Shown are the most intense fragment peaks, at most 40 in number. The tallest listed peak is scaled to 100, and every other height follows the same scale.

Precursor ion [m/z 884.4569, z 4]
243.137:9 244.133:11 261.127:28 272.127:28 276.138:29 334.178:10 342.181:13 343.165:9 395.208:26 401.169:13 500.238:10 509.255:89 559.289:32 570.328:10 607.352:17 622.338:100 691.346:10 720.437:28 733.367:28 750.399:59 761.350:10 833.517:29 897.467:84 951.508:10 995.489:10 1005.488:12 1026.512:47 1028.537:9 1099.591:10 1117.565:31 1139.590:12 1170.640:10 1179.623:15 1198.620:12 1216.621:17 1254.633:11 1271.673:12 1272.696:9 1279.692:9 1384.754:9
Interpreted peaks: nothing assigned
Sequence: no confident match

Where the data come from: The specimen is from Borreliella burgdorferi. Sample conditions: strain: B31; time: stationary phase; method: Q Exactive.